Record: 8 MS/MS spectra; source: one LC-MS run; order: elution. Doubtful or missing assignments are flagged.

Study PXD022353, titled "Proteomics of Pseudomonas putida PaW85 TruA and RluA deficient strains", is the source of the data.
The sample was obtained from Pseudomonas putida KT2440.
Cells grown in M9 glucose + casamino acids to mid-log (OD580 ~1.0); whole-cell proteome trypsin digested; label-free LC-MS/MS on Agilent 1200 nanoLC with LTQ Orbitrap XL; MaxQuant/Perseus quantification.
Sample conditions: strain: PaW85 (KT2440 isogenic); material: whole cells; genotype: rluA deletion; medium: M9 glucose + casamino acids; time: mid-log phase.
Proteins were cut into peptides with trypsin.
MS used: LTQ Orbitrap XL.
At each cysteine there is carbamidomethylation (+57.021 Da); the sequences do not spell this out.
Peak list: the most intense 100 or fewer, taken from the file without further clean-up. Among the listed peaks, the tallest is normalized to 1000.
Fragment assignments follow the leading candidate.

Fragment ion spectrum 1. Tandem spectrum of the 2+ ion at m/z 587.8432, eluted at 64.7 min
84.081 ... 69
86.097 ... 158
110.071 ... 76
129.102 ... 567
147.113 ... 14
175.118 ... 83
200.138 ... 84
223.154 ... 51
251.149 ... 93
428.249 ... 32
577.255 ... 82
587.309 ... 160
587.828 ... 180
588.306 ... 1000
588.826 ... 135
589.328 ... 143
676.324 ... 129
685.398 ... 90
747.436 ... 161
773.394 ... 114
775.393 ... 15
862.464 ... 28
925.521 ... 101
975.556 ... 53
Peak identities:
147.113,y1 +K
747.436,y6
862.464,y7 +D
975.556,y8 +L
200.138,b2 +AK
428.249,b4 +LD
129.102,y1-H2O
84.081,immonium K-NH3
86.097,immonium L/I
Proposed sequence: AKLDPFVKEK - high
PTMs: none | Formula: C55H91N13O15 | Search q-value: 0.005 | Observed mass: 1173.672 Da

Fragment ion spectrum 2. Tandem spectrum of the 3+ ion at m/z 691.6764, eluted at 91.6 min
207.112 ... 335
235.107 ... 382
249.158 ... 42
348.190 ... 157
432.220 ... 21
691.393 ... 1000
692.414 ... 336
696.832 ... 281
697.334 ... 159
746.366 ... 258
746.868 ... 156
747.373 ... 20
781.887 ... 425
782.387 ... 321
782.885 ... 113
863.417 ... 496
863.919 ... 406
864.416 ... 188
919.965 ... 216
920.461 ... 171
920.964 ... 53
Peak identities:
696.832,y12++
746.366,y13++ +V
781.887,y14++ +A
863.417,y15++ +Y
919.965,y16++ +L
235.107,b2 +AY
348.190,b3 +L
207.112,a2
697.334,y12++ isotope
746.868,y13++ isotope
747.373,y13++ 2nd isotope
782.387,y14++ isotope
782.885,y14++ 2nd isotope
863.919,y15++ isotope
864.416,y15++ 2nd isotope
920.461,y16++ isotope
920.964,y16++ 2nd isotope
Proposed sequence: AYLYAVAQACDRGETTRK - high
PTMs: only the fixed ones | Formula: C88H141N27O29S | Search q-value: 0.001 | Observed mass: 2072.007 Da

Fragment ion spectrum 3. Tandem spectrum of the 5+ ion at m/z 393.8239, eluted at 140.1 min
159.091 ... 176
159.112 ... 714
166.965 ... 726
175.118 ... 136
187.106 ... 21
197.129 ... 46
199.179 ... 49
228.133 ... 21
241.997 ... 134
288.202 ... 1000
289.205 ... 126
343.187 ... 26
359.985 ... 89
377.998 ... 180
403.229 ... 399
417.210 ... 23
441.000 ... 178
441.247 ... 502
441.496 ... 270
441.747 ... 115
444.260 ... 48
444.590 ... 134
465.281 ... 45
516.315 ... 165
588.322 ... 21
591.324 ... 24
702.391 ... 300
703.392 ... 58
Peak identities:
175.118,y1 +R
288.202,y2 +L
403.229,y3 +D
516.315,y4 +I
702.391,y5 +W
465.281,y7++ +VK
591.324,y9++ +HD
187.106,b2 +SV
343.187,y5-NH3++
159.112,a2
228.133,VQ internal
159.091,immonium W
289.205,y2 isotope
703.392,y5 isotope
Proposed sequence: SVQLIKDHDVKWIDLR - very high
PTMs: none | Formula: C89H145N25O25 | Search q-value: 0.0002 | Observed mass: 1964.083 Da

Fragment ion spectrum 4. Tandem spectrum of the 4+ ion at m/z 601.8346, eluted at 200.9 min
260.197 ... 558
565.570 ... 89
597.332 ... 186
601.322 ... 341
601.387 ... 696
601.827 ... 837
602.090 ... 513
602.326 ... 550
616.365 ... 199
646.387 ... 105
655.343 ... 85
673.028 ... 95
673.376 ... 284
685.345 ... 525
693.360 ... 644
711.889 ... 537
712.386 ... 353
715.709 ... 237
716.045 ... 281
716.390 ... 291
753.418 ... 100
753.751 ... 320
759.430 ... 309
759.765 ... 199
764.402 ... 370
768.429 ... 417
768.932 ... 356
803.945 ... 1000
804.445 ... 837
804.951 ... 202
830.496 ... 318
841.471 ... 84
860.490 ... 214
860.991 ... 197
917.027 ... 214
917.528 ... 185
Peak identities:
260.197,y2 +IK
616.365,y5 +LNE
655.343,y11++
711.889,y12++ +I
768.429,y13++ +L
803.945,y14++ +A
860.490,y15++ +I
917.027,y16++ +L
759.430,y20+++
685.345,b7
715.709,b20+++
753.418,b21+++ +I
597.332,prec-H2O++++
712.386,y12++ isotope
716.045,b20+++ isotope
759.765,y20+++ isotope
768.932,y13++ isotope
804.445,y14++ isotope
804.951,y14++ 2nd isotope
860.991,y15++ isotope
917.528,y16++ isotope
Proposed sequence: GAEEGKLIALIVRGDHELNEIK - high
PTMs: none | Formula: C105H178N30O34 | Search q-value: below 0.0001 | Observed mass: 2403.309 Da

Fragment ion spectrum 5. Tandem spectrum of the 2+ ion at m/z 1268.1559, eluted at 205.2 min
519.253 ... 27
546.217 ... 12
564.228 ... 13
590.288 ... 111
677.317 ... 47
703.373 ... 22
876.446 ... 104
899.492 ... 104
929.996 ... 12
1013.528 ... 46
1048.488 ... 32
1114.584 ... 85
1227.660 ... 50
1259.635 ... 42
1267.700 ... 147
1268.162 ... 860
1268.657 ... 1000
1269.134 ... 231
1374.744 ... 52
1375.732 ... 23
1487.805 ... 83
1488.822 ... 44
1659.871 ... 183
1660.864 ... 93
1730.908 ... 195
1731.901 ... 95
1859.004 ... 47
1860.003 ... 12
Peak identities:
519.253,y5
590.288,y6 +A
703.373,y7 +I
899.492,y9 +PV
1013.528,y10 +N
1114.584,y11 +T
1227.660,y12 +L
1374.744,y13 +F
1487.805,y14 +L
1659.871,y16 +GD
1730.908,y17 +A
1859.004,y18 +K
929.996,y18++
564.228,b5
677.317,b6 +L
876.446,b8 +KA
1048.488,b10 +GD
546.217,b5-H2O
1259.635,prec-NH3++
1268.162,prec++
1268.657,prec++ isotope
1660.864,y16 isotope
1731.901,y17 isotope
1860.003,y18 isotope
Proposed sequence: AFDTELKAGDLFLTNPVIAGGETR - low; or AFDTELKAGDLFITNPVIAGGETR - low
Observed mass: 2534.297 Da

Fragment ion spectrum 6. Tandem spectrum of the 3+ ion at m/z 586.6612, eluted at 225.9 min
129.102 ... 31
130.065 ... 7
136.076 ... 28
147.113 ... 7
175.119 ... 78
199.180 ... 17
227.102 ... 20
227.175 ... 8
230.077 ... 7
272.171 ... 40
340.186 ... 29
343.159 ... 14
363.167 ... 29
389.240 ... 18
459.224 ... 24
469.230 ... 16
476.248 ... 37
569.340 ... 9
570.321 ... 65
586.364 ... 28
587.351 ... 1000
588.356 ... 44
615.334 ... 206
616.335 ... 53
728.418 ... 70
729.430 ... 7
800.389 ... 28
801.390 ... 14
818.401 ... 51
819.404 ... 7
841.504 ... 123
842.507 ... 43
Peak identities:
147.113,y1 +K
389.240,y3 +LE
615.334,y5 +PE
728.418,y6 +L
841.504,y7 +L
363.167,b3 +QYA
476.248,b4 +I
818.401,b7 +LND
129.102,y1-H2O
459.224,b4-NH3
800.389,b7-H2O
199.180,IL-CO internal
227.102,PE internal
227.175,IL internal
230.077,ND internal
340.186,LPE internal
343.159,LND internal
469.230,PELE internal
136.076,immonium Y
616.335,y5 isotope
801.390,b7-H2O isotope
819.404,b7 isotope
842.507,y7 isotope
Proposed sequence: QYAILNDVLLPELEK - very high
PTMs: none | Formula: C81H132N18O25 | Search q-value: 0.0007 | Observed mass: 1756.962 Da

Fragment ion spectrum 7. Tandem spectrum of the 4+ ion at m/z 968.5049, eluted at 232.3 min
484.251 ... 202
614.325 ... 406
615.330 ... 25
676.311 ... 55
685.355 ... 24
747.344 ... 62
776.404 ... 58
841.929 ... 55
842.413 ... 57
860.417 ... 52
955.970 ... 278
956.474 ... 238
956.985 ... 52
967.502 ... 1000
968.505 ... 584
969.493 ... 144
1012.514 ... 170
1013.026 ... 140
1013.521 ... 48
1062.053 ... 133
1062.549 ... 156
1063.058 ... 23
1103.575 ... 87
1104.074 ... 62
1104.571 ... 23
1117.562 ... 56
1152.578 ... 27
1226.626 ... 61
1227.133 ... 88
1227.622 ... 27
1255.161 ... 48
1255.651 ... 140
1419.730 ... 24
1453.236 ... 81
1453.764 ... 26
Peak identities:
614.325,y6
685.355,y7 +A
484.251,y11++
1152.578,y13 +GQ
1419.730,y16 +GPL
776.404,b15++
841.929,b16++ +M
955.970,b18++ +ID
1012.514,b19++ +L
1062.053,b20++ +V
1226.626,b23++ +TLD
1255.161,b24++ +G
1103.575,b21-H2O++
968.505,prec++++
615.330,y6 isotope
956.474,b18++ isotope
1062.549,b20++ isotope
1063.058,b20++ 2nd isotope
1104.074,b21-H2O++ isotope
1104.571,b21-H2O++ 2nd isotope
1227.133,b23++ isotope
Proposed sequence: VREDLGMVHLATGTAMIDLVTLDGPLGQPGGAAPGVEGR - high
PTMs: none | Formula: C166H276N48O54S2 | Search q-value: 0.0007 | Observed mass: 3869.990 Da

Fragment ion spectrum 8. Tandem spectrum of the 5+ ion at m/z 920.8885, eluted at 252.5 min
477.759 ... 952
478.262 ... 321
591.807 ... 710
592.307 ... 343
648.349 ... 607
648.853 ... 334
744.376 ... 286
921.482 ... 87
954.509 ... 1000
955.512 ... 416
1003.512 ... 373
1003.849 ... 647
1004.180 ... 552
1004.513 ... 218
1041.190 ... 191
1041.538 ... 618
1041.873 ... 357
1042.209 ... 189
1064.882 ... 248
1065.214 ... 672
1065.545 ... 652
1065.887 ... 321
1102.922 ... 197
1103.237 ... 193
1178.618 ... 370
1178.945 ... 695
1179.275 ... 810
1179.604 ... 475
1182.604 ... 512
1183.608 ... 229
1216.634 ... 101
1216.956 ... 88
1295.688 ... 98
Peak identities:
744.376,y6
954.509,y8 +PL
477.759,y8++
1003.512,y26+++
1064.882,y28+++ +AI
1182.604,b10
591.807,b10++
1295.688,b11 +L
648.349,b11++
1178.618,b31+++
478.262,y8++ isotope
592.307,b10++ isotope
648.853,b11++ isotope
955.512,y8 isotope
1003.849,y26+++ isotope
1004.180,y26+++ 2nd isotope
1004.513,y26+++ 3rd isotope
1065.214,y28+++ isotope
1065.545,y28+++ 2nd isotope
1065.887,y28+++ 3rd isotope
1178.945,b31+++ isotope
1179.275,b31+++ 2nd isotope
1179.604,b31+++ 3rd isotope
1183.608,b10 isotope
Proposed sequence: IADRIEQNLELLAITETWDNGKPIRETLNADIPLAVDHFR - very low; or IADRIEQNLEILAITETWDNGKPIRETLNADIPLAVDHFR - very low
Observed mass: 4599.406 Da